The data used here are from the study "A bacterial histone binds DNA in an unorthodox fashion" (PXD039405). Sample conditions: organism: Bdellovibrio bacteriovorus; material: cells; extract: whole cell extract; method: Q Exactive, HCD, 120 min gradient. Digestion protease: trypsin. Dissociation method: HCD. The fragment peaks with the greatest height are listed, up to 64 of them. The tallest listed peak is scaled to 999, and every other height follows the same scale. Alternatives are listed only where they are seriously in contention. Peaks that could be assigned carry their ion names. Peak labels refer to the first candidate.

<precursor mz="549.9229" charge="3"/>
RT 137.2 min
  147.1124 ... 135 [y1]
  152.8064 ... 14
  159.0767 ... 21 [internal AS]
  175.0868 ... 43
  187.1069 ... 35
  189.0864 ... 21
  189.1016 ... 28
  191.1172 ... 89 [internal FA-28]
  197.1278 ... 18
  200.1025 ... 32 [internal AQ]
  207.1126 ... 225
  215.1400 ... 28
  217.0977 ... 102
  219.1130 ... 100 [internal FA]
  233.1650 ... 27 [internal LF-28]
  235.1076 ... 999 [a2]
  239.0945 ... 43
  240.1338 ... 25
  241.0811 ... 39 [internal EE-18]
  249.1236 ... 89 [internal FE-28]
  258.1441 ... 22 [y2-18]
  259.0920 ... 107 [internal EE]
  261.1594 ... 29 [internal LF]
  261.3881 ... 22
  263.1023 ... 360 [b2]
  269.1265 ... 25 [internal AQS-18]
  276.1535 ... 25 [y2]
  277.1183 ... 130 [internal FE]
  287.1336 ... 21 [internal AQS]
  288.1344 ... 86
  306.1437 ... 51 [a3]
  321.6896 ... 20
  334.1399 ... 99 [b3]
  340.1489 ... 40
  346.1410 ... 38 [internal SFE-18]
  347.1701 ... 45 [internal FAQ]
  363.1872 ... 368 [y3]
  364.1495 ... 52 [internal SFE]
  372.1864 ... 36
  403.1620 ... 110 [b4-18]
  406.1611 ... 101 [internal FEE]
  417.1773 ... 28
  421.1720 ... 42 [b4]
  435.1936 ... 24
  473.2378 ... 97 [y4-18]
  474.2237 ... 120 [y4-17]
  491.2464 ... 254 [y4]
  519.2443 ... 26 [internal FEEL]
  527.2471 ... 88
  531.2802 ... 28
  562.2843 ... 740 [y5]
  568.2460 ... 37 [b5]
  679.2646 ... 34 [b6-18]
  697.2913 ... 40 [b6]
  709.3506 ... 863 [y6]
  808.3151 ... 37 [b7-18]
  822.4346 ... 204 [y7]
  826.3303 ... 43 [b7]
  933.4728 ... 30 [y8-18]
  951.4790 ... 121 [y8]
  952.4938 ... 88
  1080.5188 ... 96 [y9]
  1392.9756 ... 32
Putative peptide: DFASFEELFAQSEK (99%)
PTMs: none
Error: +0.3 ppm
Matched intensity: 85%
Backbone bonds with an ion: 12 of 13
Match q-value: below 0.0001
Neutral mass: 1646.747 Da
Order taken from the database: D1-F2